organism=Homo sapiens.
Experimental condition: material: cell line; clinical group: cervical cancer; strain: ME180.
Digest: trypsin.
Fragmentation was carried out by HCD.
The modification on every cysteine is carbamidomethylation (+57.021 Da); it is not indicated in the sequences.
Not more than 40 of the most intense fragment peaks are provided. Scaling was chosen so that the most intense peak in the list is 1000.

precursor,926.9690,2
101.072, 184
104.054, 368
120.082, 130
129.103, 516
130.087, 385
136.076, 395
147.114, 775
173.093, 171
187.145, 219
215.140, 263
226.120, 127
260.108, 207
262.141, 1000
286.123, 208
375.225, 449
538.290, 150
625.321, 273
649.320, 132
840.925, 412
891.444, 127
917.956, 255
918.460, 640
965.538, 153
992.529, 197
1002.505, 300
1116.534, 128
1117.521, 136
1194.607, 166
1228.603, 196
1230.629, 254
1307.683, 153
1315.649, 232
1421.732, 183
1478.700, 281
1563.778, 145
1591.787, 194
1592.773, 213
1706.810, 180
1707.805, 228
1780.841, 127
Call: ATMQNLNDRLASYLDK - 99%
PTMs: none | Calculated monoisotopic mass: 1851.9149 Da | Error: +4.6 ppm | Backbone bonds with an ion: 11 of 15 | Protein's organism: Homo sapiens | Order not shown by the fragments: M3-Q4, N7-D8, R9-A11
Fragment assignments: imm Q at 101.072, imm M at 104.054, y(1)-H2O at 129.103, y(1)-NH3 at 130.087, imm Y at 136.076, y(1) at 147.114, b(2) at 173.093, internal MQ at 260.108, y(2) at 262.141, b(3)-H2O at 286.123, y(3) at 375.225, y(4) at 538.290, y(5) at 625.321, b(12)-H2O++ at 649.320, y(14)++ at 840.925, y(15)++ at 891.444, precursor-H2O++ at 917.956, precursor-NH3++ at 918.460, y(8) at 965.538, y(10) at 1194.607, b(11) at 1228.603, y(11) at 1307.683, b(12) at 1315.649, y(12) at 1421.732, b(13) at 1478.700, b(14) at 1591.787, b(15) at 1706.810, b(15) isotope at 1707.805